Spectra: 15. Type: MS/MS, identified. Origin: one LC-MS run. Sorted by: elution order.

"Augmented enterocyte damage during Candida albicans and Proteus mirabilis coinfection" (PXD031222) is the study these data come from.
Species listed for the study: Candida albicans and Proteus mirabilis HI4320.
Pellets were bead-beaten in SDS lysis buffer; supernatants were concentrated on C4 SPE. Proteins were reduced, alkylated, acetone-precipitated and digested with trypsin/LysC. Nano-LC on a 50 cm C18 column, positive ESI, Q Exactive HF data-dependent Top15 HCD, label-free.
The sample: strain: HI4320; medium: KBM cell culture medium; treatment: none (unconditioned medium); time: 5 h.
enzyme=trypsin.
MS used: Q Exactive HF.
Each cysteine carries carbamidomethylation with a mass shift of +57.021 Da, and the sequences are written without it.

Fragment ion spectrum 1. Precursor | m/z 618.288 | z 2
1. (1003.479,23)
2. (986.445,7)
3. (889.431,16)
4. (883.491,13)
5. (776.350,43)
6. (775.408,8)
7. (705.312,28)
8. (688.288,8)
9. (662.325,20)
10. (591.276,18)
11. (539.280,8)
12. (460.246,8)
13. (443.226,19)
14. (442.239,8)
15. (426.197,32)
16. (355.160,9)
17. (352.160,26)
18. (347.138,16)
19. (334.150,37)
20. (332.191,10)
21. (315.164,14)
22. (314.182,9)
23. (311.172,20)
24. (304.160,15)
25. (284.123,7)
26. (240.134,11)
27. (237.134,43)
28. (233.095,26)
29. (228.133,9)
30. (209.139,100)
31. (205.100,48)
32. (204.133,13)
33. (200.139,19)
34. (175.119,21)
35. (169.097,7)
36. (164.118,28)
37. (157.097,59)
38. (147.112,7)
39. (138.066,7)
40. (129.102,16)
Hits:
- TMNLANGTEER	0.99
Chemical formula: C48H82N16O20S; From protein: Aerobic respiration control protein ArcA (arcA, B4EY55)
Annotation: 175.119 is y1, 205.100 is a2, 233.095 is b2, 304.160 is y2, 347.138 is b3, 591.276 is y5, 688.288 is y6-17, 705.312 is y6, 776.350 is y7, 889.431 is y8, 986.445 is y9-17, 1003.479 is y9
Probably mixed in: HVDPAAAIQQGK (2+), giving 147.112 is y1, 204.133 is y2, 237.134 is b2, 332.191 is y3, 352.160 is b3, 662.325 is b7, 775.408 is b8

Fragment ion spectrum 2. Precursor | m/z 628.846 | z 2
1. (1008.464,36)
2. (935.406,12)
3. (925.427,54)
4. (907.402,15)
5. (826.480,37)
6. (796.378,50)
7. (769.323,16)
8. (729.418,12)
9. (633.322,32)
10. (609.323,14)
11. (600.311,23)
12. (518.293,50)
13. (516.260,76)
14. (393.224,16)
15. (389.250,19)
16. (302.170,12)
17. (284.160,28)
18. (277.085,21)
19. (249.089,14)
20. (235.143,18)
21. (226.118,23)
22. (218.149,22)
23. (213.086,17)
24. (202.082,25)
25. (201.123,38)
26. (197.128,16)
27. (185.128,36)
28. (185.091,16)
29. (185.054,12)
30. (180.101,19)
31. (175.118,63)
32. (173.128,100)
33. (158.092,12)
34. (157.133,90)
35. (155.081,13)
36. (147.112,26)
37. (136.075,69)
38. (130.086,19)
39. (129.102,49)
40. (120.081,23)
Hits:
- SLTEPGALQAAAK	0.99
Chemical formula: C54H93N15O19; From protein: Dihydropteroate synthase (folP, B4F2B4)
Annotation: 129.102 is y1-18, 130.086 is y1-17, 147.112 is y1, 173.128 is a2, 201.123 is b2, 218.149 is y2, 226.118 is internal PGA, 284.160 is b3-18, 302.170 is b3, 729.418 is y8, 826.480 is y9
Probably mixed in: ALM[Oxidation]EYDETLR (2+), giving 175.118 is y1, 185.128 is b2, 389.250 is y3, 518.293 is y4, 633.322 is y5, 796.378 is y6, 925.427 is y7

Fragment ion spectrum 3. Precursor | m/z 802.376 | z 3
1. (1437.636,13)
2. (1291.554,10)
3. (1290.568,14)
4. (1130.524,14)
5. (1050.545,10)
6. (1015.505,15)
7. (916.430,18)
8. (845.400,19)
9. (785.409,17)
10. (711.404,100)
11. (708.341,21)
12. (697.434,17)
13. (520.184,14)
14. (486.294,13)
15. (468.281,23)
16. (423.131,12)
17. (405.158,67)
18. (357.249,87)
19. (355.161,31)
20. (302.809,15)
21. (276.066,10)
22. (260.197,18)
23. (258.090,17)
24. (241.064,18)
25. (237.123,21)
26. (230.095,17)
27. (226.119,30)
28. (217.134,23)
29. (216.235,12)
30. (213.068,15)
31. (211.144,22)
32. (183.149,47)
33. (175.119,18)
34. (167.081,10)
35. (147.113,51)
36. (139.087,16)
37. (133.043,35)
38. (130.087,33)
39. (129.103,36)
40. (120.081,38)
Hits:
- CPFCDVAHGRPNAPDPQEPIK	0.90
Chemical formula: C103H157N31O32S2; From protein: Lipoyl synthase (lipA, B4EV01)
Annotation: 120.081 is imm(F), 129.103 is y1-18, 130.087 is y1-17, 133.043 is a1, 147.113 is y1, 183.149 is internal PI-28, 211.144 is internal PI, 226.119 is internal PQ, 230.095 is a2, 258.090 is b2, 260.197 is y2, 276.066 is internal CD, 355.161 is internal PQE, 357.249 is y3, 405.158 is b3, 423.131 is internal FCD, 468.281 is y4-18, 486.294 is y4, 520.184 is internal PFCD, 711.404 is y6

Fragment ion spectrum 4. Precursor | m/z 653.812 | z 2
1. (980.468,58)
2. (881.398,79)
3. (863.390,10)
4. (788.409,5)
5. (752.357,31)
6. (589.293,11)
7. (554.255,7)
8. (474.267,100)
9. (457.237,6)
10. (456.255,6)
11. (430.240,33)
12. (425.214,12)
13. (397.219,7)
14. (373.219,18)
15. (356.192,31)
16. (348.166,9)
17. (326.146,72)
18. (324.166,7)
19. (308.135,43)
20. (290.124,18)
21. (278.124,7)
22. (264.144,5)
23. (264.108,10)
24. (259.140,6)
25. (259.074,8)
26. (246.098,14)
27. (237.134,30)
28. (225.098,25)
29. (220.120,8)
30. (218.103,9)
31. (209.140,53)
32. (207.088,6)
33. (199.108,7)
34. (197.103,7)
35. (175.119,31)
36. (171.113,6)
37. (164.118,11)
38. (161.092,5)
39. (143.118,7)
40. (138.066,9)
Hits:
- EM[Oxidation]LENSPMALR	0.85
Chemical formula: C53H91N15O19S2; From protein: 1,4-dihydroxy-2-naphthoyl-CoA synthase (menB, B4EZ40)
Annotation: 175.119 is y1, 259.074 is b2-18, 589.293 is y10^2, 788.409 is y7

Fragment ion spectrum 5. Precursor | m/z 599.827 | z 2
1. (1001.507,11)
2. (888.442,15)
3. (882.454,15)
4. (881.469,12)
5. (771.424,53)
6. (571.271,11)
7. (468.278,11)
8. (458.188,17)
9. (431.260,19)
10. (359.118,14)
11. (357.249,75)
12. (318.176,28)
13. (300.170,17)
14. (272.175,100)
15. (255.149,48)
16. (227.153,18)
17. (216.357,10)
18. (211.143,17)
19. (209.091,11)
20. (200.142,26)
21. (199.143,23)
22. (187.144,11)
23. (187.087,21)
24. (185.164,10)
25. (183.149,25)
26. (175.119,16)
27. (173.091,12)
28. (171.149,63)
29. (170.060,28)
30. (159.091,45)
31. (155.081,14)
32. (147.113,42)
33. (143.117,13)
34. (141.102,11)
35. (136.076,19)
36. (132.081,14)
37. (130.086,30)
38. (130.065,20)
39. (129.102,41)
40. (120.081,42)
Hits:
- WIQPSTEPIK	0.90
Chemical formula: C56H87N13O16; From protein: N-acetylmuramoyl-L-alanine amidase (PMI1600, B4EYB4)
Annotation: 129.102 is y1-18, 130.086 is y1-17, 147.113 is y1, 159.091 is imm(W), 272.175 is a2, 300.170 is b2, 357.249 is y3, 468.278 is y4-18, 771.424 is y7, 881.469 is y8-18, 882.454 is y8-17

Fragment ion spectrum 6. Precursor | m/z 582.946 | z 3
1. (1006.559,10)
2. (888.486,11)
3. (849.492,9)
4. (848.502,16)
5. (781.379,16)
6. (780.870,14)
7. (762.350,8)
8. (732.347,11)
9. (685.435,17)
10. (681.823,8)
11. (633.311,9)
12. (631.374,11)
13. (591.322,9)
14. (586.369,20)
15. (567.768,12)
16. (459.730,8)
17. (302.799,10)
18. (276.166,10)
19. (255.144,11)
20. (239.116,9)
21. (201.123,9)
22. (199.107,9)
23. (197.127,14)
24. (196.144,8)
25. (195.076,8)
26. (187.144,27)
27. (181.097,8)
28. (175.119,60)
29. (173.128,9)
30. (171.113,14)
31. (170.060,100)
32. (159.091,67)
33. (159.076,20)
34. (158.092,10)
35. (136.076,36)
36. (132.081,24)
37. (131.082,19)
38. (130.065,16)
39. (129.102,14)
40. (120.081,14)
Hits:
- WPTLDTDREQGCIR	0.99
Chemical formula: C73H115N23O25S; From protein: Dihydroxy-acid dehydratase (ilvD, B4F1U3)
Annotation: 158.092 is y1-17, 159.091 is imm(W), 175.119 is y1, 459.730 is y7^2, 567.768 is y9^2, 633.311 is y5, 681.823 is y11^2, 732.347 is y12^2, 762.350 is y6, 780.870 is y13^2

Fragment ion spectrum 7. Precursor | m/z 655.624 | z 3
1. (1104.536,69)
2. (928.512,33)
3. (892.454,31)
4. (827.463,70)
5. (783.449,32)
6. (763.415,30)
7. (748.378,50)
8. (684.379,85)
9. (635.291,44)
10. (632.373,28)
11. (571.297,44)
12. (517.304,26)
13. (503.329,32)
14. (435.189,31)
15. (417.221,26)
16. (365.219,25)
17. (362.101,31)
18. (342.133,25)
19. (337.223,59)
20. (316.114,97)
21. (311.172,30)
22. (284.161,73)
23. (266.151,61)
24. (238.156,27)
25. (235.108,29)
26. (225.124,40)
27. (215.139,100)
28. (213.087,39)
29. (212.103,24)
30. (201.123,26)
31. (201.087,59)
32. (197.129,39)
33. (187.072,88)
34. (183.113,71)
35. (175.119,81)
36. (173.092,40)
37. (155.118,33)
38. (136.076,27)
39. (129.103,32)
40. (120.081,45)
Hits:
- ELGEMDDAPDEMESLKR	0.90
Chemical formula: C79H129N21O33S2; From protein: Lon protease (lon, B4EU55)
Annotation: 175.119 is y1, 215.139 is a2, 225.124 is b2-18, 362.101 is internal MDD, 503.329 is y4, 632.373 is y5, 763.415 is y6, 892.454 is y7, 1104.536 is y9

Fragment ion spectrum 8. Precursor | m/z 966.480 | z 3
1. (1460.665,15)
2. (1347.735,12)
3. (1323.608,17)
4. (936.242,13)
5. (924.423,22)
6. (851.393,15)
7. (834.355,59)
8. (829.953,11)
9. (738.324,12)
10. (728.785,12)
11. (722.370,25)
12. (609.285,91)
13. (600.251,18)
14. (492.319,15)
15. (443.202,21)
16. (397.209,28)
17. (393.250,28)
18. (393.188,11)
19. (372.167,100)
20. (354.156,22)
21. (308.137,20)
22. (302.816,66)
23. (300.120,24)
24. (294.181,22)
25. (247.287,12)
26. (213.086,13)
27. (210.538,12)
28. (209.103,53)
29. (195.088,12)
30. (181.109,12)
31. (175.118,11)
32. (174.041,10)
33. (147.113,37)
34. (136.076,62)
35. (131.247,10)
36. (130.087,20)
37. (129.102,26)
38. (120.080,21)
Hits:
- YAHAGGYNPPVVVIHGNQVSDLPDSYK	0.90
Chemical formula: C131H193N35O40; From protein: GTPase Der (der, B4EZS9)
Annotation: 129.102 is y1-18, 130.087 is y1-17, 136.076 is imm(Y), 147.113 is y1, 181.109 is internal AH-28, 195.088 is internal HG, 209.103 is internal AH, 213.086 is internal PD, 294.181 is internal PPV, 300.120 is internal PDS, 354.156 is b3-18, 372.167 is b3, 393.250 is internal PPVV, 397.209 is y3, 443.202 is b4, 492.319 is internal PPVVV, 609.285 is y5, 722.370 is y6, 834.355 is b8, 924.423 is y8

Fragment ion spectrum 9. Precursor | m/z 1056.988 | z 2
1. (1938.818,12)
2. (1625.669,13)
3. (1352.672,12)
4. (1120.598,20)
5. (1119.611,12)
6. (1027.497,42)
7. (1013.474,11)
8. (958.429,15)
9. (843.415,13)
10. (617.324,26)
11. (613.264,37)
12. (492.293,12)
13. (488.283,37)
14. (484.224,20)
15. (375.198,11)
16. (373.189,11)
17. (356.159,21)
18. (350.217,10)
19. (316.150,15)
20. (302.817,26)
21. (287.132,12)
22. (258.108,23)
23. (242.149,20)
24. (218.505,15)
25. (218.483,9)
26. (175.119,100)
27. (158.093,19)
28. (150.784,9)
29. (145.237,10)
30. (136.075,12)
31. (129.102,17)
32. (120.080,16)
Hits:
- [Gln->pyro-Glu]-QMLQEMGREPSPEELAER	0.99
Chemical formula: C87H141N25O32S2; From protein: RNA polymerase sigma factor RpoD (rpoD, B4EW60)
Annotation: 158.093 is y1-17, 175.119 is y1, 242.149 is internal LQ, 258.108 is internal QE, 287.132 is y2-17, 356.159 is b3, 373.189 is internal MLQ, 375.198 is y3, 484.224 is b4, 488.283 is y4, 613.264 is b5, 617.324 is y5, 843.415 is y7, 1027.497 is y9, 1625.669 is b14

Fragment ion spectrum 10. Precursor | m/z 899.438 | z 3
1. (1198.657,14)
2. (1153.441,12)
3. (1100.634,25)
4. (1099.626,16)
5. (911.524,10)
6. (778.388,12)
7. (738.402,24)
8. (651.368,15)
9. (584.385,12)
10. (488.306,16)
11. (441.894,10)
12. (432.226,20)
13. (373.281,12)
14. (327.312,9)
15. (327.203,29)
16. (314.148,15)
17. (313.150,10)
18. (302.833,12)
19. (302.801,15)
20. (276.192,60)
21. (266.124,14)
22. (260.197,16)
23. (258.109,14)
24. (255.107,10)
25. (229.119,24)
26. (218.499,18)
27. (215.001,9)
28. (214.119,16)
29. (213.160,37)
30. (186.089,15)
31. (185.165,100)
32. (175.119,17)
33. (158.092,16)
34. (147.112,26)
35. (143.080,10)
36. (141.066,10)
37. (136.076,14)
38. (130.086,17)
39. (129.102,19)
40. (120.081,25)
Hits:
- LVNAQFSQHQETQADNFSYDLLK	0.90
Chemical formula: C119H178N32O40; From protein: Peptidase (PMI3613, B4EX12)
Annotation: 120.081 is imm(F), 129.102 is y1-18, 130.086 is y1-17, 136.076 is imm(Y), 147.112 is y1, 158.092 is internal NA-28, 185.165 is a2, 186.089 is internal NA, 213.160 is b2, 214.119 is internal VN, 229.119 is internal DL, 258.109 is internal QE, 260.197 is y2, 266.124 is internal QH, 314.148 is internal NAQ, 327.203 is b3, 373.281 is y3, 488.306 is y4, 651.368 is y5, 738.402 is y6

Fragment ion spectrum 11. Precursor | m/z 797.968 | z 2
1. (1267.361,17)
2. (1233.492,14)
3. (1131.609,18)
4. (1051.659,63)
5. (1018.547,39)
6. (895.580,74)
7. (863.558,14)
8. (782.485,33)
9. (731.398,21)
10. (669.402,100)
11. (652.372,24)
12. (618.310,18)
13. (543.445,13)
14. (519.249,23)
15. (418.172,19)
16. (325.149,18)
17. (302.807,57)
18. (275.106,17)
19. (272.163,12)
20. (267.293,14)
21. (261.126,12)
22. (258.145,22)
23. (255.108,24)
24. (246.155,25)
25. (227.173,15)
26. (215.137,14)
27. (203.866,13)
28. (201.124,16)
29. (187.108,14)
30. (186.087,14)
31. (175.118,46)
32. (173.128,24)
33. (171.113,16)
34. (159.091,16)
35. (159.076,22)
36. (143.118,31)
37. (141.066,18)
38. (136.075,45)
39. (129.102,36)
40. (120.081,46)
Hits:
- GLTGSQGVIIPLANVR	0.90
Chemical formula: C70H123N21O21; From protein: endopeptidase La (PMI0783, B4EVD4)
Annotation: 143.118 is a2, 171.113 is b2, 175.118 is y1, 272.163 is b3, 652.372 is y6-17, 669.402 is y6, 782.485 is y7, 1051.659 is y10
Probably mixed in: AGGNYLSSLLVGSEAR (2+), giving 186.087 is b3, 246.155 is y2, 519.249 is y5, 731.398 is y7, 1018.547 is y10

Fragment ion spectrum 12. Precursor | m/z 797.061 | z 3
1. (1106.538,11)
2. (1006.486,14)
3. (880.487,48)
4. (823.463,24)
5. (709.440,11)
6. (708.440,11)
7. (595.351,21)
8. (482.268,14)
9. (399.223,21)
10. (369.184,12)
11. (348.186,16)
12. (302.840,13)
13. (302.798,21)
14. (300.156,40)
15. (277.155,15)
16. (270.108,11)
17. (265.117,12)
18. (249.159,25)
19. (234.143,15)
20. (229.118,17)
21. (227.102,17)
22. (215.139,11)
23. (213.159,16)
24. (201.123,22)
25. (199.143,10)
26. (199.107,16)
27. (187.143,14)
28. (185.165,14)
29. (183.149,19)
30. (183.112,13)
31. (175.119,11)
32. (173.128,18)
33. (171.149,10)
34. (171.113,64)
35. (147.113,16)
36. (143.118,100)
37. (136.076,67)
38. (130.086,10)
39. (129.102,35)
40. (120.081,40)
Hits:
- GIEVVIYEPEMKEETFFNSK	0.90
Chemical formula: C109H165N23O35S; From protein: UDP-glucose 6-dehydrogenase (ugd, B4F145)
Annotation: 120.081 is imm(F), 129.102 is y1-18, 130.086 is y1-17, 136.076 is imm(Y), 143.118 is a2, 147.113 is y1, 171.113 is b2, 171.149 is internal VV-28, 185.165 is internal VI-28, 199.107 is internal EP-28, 199.143 is internal VV, 201.123 is internal EV-28, 213.159 is internal VI, 227.102 is internal EP, 229.118 is internal EV, 234.143 is y2, 249.159 is internal IY-28, 277.155 is internal IY, 300.156 is b3, 348.186 is y3, 399.223 is b4
Probably mixed in: RPDLIIDGPLQYDAAVM[Oxidation]ADVAK (3+), giving 482.268 is b4, 595.351 is b5, 708.440 is b6, 823.463 is b7, 880.487 is b8, 1006.486 is y10

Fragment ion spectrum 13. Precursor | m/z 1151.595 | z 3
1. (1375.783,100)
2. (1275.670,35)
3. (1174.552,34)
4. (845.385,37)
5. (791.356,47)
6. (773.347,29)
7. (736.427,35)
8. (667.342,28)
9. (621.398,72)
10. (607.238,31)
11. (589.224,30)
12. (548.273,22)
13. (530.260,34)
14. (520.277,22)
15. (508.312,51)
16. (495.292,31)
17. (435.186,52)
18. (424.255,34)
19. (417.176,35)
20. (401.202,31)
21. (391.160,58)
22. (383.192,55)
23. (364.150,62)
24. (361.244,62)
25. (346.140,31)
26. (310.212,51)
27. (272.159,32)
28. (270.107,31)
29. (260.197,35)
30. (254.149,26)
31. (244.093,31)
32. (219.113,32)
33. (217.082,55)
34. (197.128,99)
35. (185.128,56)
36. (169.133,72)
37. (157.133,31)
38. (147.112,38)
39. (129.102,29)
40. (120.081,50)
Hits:
- LASEFAGDIPVINAGDGANQHPSQTLLDLFTIK	0.90
Chemical formula: C154H242N40O50; From protein: Aspartate carbamoyltransferase catalytic subunit (pyrB, B4F2M2)
Annotation: 120.081 is imm(F), 129.102 is y1-18, 147.112 is y1, 157.133 is a2, 169.133 is internal PV-28, 185.128 is b2, 197.128 is internal PV, 217.082 is internal SE, 219.113 is internal FA, 244.093 is internal AGD, 254.149 is b3-18, 260.197 is y2, 272.159 is b3, 310.212 is internal IPV, 346.140 is internal SEF-18, 361.244 is y3, 364.150 is internal SEF, 383.192 is b4-18, 391.160 is internal FAGD, 401.202 is b4, 424.255 is internal PVIN, 435.186 is internal ASEF, 495.292 is internal PVINA, 508.312 is y4, 520.277 is a5, 530.260 is b5-18, 548.273 is b5, 621.398 is y5, 736.427 is y6, 773.347 is b8-18, 791.356 is b8, 1375.783 is y12

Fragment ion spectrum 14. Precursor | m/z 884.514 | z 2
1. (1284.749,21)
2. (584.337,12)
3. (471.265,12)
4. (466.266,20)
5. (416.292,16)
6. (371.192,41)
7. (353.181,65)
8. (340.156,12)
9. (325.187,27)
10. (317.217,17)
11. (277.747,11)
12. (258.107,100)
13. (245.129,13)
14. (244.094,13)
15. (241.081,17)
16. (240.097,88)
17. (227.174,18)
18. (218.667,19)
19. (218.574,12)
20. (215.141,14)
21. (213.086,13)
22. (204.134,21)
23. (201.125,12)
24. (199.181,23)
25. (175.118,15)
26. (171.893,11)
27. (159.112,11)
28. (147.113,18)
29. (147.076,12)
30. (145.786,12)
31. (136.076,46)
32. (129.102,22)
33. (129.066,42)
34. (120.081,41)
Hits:
- EQLIAGATQLLVDVLGK	0.90
Chemical formula: C79H138N20O25; From protein: Tautomerase (PMI2839, B4EZ79)
Annotation: 129.066 is internal AG, 129.102 is y1-18, 147.113 is y1, 199.181 is internal LI-28, 204.134 is y2, 227.174 is internal LI, 240.097 is b2-18, 241.081 is b2-17, 258.107 is b2, 317.217 is y3, 353.181 is b3-18, 371.192 is b3, 416.292 is y4, 466.266 is b4-18, 1284.749 is y13

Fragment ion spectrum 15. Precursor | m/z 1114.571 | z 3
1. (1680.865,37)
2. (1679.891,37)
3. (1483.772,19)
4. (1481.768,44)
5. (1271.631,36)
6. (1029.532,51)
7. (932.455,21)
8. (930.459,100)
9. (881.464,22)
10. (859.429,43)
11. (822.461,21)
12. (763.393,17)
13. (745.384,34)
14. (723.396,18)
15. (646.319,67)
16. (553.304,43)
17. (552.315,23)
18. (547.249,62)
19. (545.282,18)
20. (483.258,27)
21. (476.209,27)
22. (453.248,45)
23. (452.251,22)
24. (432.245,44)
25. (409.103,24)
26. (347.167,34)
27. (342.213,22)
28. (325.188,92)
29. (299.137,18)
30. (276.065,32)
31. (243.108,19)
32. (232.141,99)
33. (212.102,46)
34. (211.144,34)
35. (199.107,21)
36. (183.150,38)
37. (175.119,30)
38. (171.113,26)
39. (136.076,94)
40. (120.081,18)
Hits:
- ASPNLLDGIVVEYYGAPTPLNQVANVVAEDGR	0.90
Chemical formula: C148H233N39O49; From protein: Ribosome-recycling factor (frr, B4F2D0)
Annotation: 136.076 is imm(Y), 171.113 is internal GI, 175.119 is y1, 183.150 is internal PL-28, 199.107 is internal PT, 211.144 is internal PL, 212.102 is internal PN, 232.141 is y2, 243.108 is internal NQ, 299.137 is internal SPN, 325.188 is internal PNL, 347.167 is y3, 453.248 is internal PLNQ, 476.209 is y4, 483.258 is b5, 547.249 is y5, 552.315 is internal PLNQV, 646.319 is y6, 745.384 is y7, 859.429 is y8, 881.464 is b9, 930.459 is y9, 1029.532 is y10, 1271.631 is y12, 1481.768 is y14, 1679.891 is y16